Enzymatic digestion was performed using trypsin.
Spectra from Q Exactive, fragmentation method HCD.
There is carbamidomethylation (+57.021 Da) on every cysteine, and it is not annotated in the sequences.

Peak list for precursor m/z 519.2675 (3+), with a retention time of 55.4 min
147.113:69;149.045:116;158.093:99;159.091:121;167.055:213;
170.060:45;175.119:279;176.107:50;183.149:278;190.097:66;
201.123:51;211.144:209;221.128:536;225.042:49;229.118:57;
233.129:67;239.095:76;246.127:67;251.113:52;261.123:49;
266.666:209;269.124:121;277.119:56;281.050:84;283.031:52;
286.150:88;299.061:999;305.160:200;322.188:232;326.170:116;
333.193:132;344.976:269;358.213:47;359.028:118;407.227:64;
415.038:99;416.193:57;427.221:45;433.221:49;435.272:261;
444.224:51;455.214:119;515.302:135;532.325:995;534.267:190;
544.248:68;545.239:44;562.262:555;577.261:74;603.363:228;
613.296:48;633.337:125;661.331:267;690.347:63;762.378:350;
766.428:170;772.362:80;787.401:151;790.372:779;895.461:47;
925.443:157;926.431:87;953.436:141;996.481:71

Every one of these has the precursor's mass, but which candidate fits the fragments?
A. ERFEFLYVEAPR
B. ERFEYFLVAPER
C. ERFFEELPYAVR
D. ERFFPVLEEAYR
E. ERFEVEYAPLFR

E = ERFEVEYAPLFR.

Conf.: very strong
Explained peaks:
  158.093 y1-NH3
  175.119 y1
  183.149 int. PL-CO
  201.123 int. EV-CO
  211.144 int. PL
  229.118 int. EV
  266.666 y4++
  269.124 b2-NH3
  277.119 int. FE
  286.150 b2
  305.160 y2-NH3
  322.188 y2
  358.213 int. PLF
  416.193 b3-NH3
  433.221 b3
  435.272 y3
  515.302 y4-NH3
  532.325 y4
  534.267 a4
  544.248 b4-H2O
  545.239 b4-NH3
  562.262 b4
  603.363 y5
  633.337 a5
  661.331 b5
  762.378 a6
  766.428 y6
  772.362 b6-H2O
  790.372 b6
  895.461 y7
  925.443 a7
  953.436 b7